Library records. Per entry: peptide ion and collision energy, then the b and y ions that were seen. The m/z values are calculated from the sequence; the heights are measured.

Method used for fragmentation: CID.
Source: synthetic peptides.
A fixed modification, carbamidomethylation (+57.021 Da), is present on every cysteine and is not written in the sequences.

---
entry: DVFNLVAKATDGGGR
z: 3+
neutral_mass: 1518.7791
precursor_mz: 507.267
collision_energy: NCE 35
mz: [173.60, 175.12, 215.10, 232.14, 281.63, 289.16, 317.15, 346.18, 362.17, 381.20, 416.72, 444.25, 461.21, 466.25, 476.21, 479.77, 522.79, 530.30, 562.26, 579.81, 587.81, 589.30, 616.32, 633.30, 644.83, 653.35, 673.34, 688.37, 702.88, 759.40, 761.39, 887.50, 958.54]
intensity: [2, 2, 3, 5, 15, 15, 19, 82, 4, 2, 4, 80, 80, 20, 4, 68, 7, 57, 81, 15, 100, 15, 40, 57, 15, 5, 11, 27, 5, 3, 2, 21, 10]
ion: ["y4²⁺", "y1", "b2", "y2", "y6²⁺", "y3", "y7²⁺", "y4", "b3", "y8²⁺", "y9²⁺", "b8²⁺", "y5", "y10²⁺", "b4", "b9²⁺", "y11²⁺", "b10²⁺", "y6", "y12²⁺", "b11²⁺", "b5", "b12²⁺", "y7", "b13²⁺", "y13²⁺", "b14²⁺", "b6", "y14²⁺", "b7", "y8", "b8", "b9"]

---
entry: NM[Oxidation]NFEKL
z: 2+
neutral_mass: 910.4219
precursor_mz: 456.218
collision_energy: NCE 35
mz: [132.10, 260.20, 262.09, 325.68, 376.13, 389.24, 390.67, 399.20, 523.20, 536.31, 650.35, 652.24, 780.33, 797.39]
intensity: [9, 67, 51, 5, 21, 33, 62, 61, 25, 25, 96, 100, 47, 8]
ion: ["y1", "y2", "b2", "y5²⁺", "b3", "y3", "b6²⁺", "y6²⁺", "b4", "y4", "y5", "b5", "b6", "y6"]

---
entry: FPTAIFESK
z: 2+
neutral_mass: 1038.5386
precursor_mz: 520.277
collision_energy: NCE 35
mz: [234.14, 245.13, 312.17, 346.18, 347.69, 363.19, 398.22, 417.21, 446.74, 510.26, 530.30, 623.34, 677.37, 694.38, 795.42, 806.41, 892.48, 893.44]
intensity: [23, 27, 2, 7, 1, 3, 6, 7, 100, 40, 7, 25, 4, 21, 62, 26, 14, 8]
ion: ["y2", "b2", "y5²⁺", "b3", "y6²⁺", "y3", "y7²⁺", "b4", "y8²⁺", "y4", "b5", "y5", "b6", "y6", "y7", "b7", "y8", "b8"]

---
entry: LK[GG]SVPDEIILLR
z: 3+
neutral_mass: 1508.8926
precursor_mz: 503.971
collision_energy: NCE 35
mz: [175.12, 201.15, 257.69, 271.67, 288.20, 314.23, 320.19, 356.23, 377.71, 378.75, 401.29, 436.27, 442.23, 443.26, 498.77, 514.37, 542.33, 555.31, 577.84, 611.86, 627.46, 639.38, 668.40, 698.91, 754.41, 756.50, 883.45, 996.54]
intensity: [5, 13, 11, 2, 29, 16, 1, 6, 4, 4, 63, 3, 30, 5, 4, 100, 27, 54, 4, 18, 17, 4, 11, 10, 7, 3, 30, 8]
ion: ["y1", "y3²⁺", "y4²⁺", "b4²⁺", "y2", "y5²⁺", "b5²⁺", "b2", "b6²⁺", "y6²⁺", "y3", "y7²⁺", "b7²⁺", "b3", "b8²⁺", "y4", "b4", "b9²⁺", "y10²⁺", "b10²⁺", "y5", "b5", "b11²⁺", "y11²⁺", "b6", "y6", "b7", "b8"]

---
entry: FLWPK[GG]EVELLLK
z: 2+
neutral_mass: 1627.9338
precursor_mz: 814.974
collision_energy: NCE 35
mz: [261.16, 447.24, 486.36, 543.33, 591.86, 615.41, 685.38, 714.48, 741.92, 786.43, 843.52, 1085.66, 1182.71, 1368.79, 1369.75, 1482.84]
intensity: [1, 4, 2, 1, 73, 2, 100, 2, 1, 2, 2, 1, 34, 3, 2, 1]
ion: ["b2", "b3", "y4", "y8²⁺", "y9²⁺", "y5", "b10²⁺", "y6", "b11²⁺", "b5", "y7", "y8", "y9", "y10", "b10", "b11"]

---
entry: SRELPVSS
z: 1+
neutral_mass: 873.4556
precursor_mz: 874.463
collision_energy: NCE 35
mz: [292.15, 373.18, 389.20, 486.27, 502.29, 583.32, 682.39, 769.42, 787.43]
intensity: [2, 26, 40, 27, 5, 5, 15, 54, 100]
ion: ["y3", "b3", "y4", "b4", "y5", "b5", "b6", "b7", "y7"]